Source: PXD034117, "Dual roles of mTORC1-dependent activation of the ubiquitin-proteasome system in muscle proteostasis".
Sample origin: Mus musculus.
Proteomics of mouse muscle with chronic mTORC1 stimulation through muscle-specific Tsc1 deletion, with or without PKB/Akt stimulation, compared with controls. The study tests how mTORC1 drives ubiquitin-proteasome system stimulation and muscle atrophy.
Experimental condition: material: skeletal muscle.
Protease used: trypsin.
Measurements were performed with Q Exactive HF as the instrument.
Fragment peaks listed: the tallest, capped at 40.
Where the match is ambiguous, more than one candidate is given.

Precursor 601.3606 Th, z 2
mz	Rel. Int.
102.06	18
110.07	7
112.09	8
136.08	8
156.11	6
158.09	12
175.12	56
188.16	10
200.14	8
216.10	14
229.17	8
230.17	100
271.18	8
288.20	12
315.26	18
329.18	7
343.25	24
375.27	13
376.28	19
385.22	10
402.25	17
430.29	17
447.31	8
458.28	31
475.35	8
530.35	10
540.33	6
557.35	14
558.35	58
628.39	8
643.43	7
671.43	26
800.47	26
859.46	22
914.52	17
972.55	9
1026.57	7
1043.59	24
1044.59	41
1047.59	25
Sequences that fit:
1. [TMT6plex]-LSQLENLR: 0.99
PTMs: a TMT 6/10/11-plex tag on the N-terminus
Mass error: +3.1 ppm
Share of listed intensity explained: 66%
Backbone bonds with an ion: 7 of 7
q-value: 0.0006
Organism: Mus musculus
Measured neutral mass: 1200.707 Da
Order not fixed by the main ion series: none
Interpreted peaks:
* 102.06 = immonium E
* 112.09 = immonium R-17
* 158.09 = y1-17
* 175.12 = y1
* 216.10 = int. SQ
* 230.17 = whole tag
* 271.18 = y2-17
* 288.20 = y2
* 315.26 = a1
* 329.18 = int. SQL
* 343.25 = b1
* 385.22 = y3-17
* 402.25 = y3
* 430.29 = b2
* 530.35 = a3
* 540.33 = b3-18
* 558.35 = b3
* 643.43 = a4
* 671.43 = b4
* 800.47 = b5
* 859.46 = y7
* 914.52 = b6